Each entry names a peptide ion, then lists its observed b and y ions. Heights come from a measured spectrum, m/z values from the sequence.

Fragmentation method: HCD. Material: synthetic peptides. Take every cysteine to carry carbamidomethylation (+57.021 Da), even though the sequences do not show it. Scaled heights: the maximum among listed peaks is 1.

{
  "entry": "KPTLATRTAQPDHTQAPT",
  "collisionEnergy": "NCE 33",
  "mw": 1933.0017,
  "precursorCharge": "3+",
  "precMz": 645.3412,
  "peaks": {"120.066": [0.060, "y1"],"217.118": [1.000, "y2"],"226.155": [0.160, "b2"],"288.155": [0.130, "y3"],"534.812": [0.030, "b10++"],"640.852": [0.060, "b12++"],"709.381": [0.080, "b13++"],"747.868": [0.020, "y14++"],"759.905": [0.120, "b14++"],"804.410": [0.010, "y15++"],"823.934": [0.110, "b15++"],"854.934": [0.030, "y16++"],"859.453": [0.150, "b16++"],"866.400": [0.020, "y8"],"903.461": [0.050, "y17++"],"1068.616": [0.030, "b10"],"1280.696": [0.010, "b12"]}
}

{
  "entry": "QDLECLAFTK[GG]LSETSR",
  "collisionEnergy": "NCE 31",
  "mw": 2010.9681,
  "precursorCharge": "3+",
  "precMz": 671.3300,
  "peaks": {"175.119": [0.070, "y1"],"244.093": [0.170, "b2"],"262.151": [0.080, "y2"],"357.177": [0.060, "b3"],"363.199": [0.170, "y3"],"467.751": [0.160, "y7++"],"486.219": [0.100, "b4"],"492.241": [0.230, "y4"],"518.275": [0.360, "y8++"],"579.273": [1.000, "y5"],"591.809": [0.190, "y9++"],"627.328": [0.180, "y10++"],"683.870": [0.090, "y11++"],"692.357": [0.900, "y6"],"763.885": [0.170, "y12++"],"828.406": [0.100, "y13++"],"830.371": [0.090, "b7"],"884.949": [0.060, "y14++"],"934.495": [0.280, "y7"],"1035.543": [0.350, "y8"],"1182.611": [0.210, "y9"],"1253.648": [0.130, "y10"]}
}

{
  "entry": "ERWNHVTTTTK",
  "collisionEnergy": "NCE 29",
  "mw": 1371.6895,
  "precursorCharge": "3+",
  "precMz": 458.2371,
  "peaks": {"147.113": [0.350, "y1"],"248.160": [0.180, "y2"],"349.208": [0.170, "y3"],"362.170": [0.970, "b5++"],"394.219": [0.050, "y7++"],"411.704": [0.350, "b6++"],"450.256": [0.140, "y4"],"462.228": [0.200, "b7++"],"512.752": [0.100, "b8++"],"551.304": [1.000, "y5"],"586.273": [0.410, "b4"],"650.372": [0.400, "y6"],"723.332": [0.640, "b5"],"822.401": [0.040, "b6"]}
}

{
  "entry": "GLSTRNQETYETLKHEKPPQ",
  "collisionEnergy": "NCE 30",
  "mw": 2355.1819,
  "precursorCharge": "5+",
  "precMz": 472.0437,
  "peaks": {"147.076": [0.140, "y1"],"171.113": [0.290, "b2"],"235.142": [0.060, "y4++"],"244.129": [0.270, "y2"],"258.145": [0.040, "b3"],"341.182": [1.000, "y3"],"359.873": [0.010, "y9+++"],"368.193": [0.230, "y6++"],"432.240": [0.080, "y7++"],"457.242": [0.080, "y11+++"],"469.277": [0.100, "y4"],"488.782": [0.070, "y8++"],"490.924": [0.050, "y12+++"],"515.294": [0.010, "b5"],"539.306": [0.350, "y9++"],"598.320": [0.090, "y5"],"603.828": [0.500, "y10++"],"666.673": [0.110, "y16+++"],"685.359": [0.510, "y11++"],"700.355": [0.060, "y17+++"],"735.378": [0.230, "y6"],"735.883": [0.410, "y12++"],"737.378": [0.070, "b19+++"],"863.473": [0.070, "y7"],"1077.605": [0.020, "y9"]}
}

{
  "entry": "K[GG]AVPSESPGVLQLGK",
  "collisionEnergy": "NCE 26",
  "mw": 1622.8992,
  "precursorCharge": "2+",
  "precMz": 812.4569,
  "peaks": {"204.134": [0.030, "y2"],"314.182": [0.120, "b2"],"317.218": [0.030, "y3"],"413.251": [0.850, "b3"],"445.277": [0.020, "y4"],"558.361": [0.050, "y5"],"597.336": [0.010, "b5"],"606.335": [0.040, "y12++"],"655.869": [0.080, "y13++"],"726.378": [0.030, "b6"],"811.504": [0.080, "y8"],"813.410": [0.030, "b7"],"898.536": [0.060, "y9"],"1027.578": [0.020, "y10"],"1066.553": [0.030, "b10"],"1114.610": [0.030, "y11"],"1179.637": [0.020, "b11"],"1211.663": [1.000, "y12"],"1307.695": [0.020, "b12"],"1310.731": [0.120, "y13"],"1381.769": [0.020, "y14"],"1420.779": [0.020, "b13"]}
}

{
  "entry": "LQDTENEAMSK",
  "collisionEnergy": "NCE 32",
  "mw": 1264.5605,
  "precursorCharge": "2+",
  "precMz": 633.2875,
  "peaks": {"147.113": [0.070, "y1"],"234.145": [0.190, "y2"],"242.150": [0.440, "b2"],"357.177": [0.110, "b3"],"365.185": [0.160, "y3"],"436.222": [0.190, "y4"],"458.225": [0.010, "b4"],"565.265": [0.090, "y5"],"576.745": [0.040, "y10++"],"679.308": [0.170, "y6"],"808.351": [0.130, "y7"],"909.398": [0.250, "y8"],"1024.425": [1.000, "y9"],"1152.484": [0.060, "y10"]}
}

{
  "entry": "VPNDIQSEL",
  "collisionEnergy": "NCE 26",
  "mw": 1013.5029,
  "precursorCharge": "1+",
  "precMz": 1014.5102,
  "peaks": {"197.128": [0.050, "b2"],"311.171": [0.090, "b3"],"426.198": [0.450, "b4"],"476.235": [0.170, "y4"],"539.282": [0.910, "b5"],"589.319": [0.050, "y5"],"667.341": [1.000, "b6"],"754.373": [0.320, "b7"],"818.389": [0.040, "y7"],"883.416": [0.800, "b8"],"915.442": [0.490, "y8"]}
}

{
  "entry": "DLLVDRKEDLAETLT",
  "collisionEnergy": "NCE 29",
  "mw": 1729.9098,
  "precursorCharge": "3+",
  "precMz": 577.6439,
  "peaks": {"120.066": [1.000, "y1"],"229.118": [0.690, "b2"],"233.150": [0.090, "y2"],"342.202": [0.380, "b3"],"441.271": [0.070, "b4"],"485.272": [0.050, "b8++"],"542.785": [0.070, "b9++"],"556.298": [0.030, "b5"],"599.327": [0.050, "b10++"],"634.846": [0.060, "b11++"],"699.367": [0.190, "b12++"],"712.399": [0.030, "b6"],"749.891": [0.310, "b13++"],"751.907": [0.020, "y13++"],"806.433": [0.080, "b14++"],"840.494": [0.020, "b7"],"969.536": [0.040, "b8"],"1084.563": [0.050, "b9"],"1197.647": [0.030, "b10"],"1268.684": [0.020, "b11"]}
}

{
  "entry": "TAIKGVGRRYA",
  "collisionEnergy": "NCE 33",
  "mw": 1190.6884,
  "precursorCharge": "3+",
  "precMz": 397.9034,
  "peaks": {"173.092": [0.160, "b2"],"389.720": [0.340, "y7++"],"392.245": [0.030, "b8++"],"409.219": [0.030, "y3"],"453.767": [0.960, "y8++"],"510.309": [1.000, "y9++"],"545.828": [0.360, "y10++"],"778.432": [0.020, "y7"]}
}

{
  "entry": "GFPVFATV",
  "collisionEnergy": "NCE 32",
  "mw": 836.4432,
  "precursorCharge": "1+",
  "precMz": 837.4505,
  "peaks": {"205.097": [0.130, "b2"],"219.134": [0.400, "y2"],"290.171": [0.030, "y3"],"302.150": [1.000, "b3"],"401.218": [0.580, "b4"],"437.239": [0.200, "y4"],"548.287": [0.270, "b5"],"619.324": [0.280, "b6"],"633.361": [0.870, "y6"]}
}

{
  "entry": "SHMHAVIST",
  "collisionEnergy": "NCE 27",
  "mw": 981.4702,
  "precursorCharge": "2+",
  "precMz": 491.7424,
  "peaks": {"120.066": [0.260, "y1"],"207.098": [0.430, "y2"],"225.098": [0.090, "b2"],"282.621": [0.090, "b5++"],"320.182": [0.050, "y3"],"332.155": [0.440, "b6++"],"356.139": [0.040, "b3"],"388.697": [0.290, "b7++"],"432.213": [0.270, "b8++"],"493.198": [0.100, "b4"],"564.235": [0.350, "b5"],"663.303": [1.000, "b6"],"758.387": [0.050, "y7"],"776.387": [0.500, "b7"],"863.419": [0.080, "b8"]}
}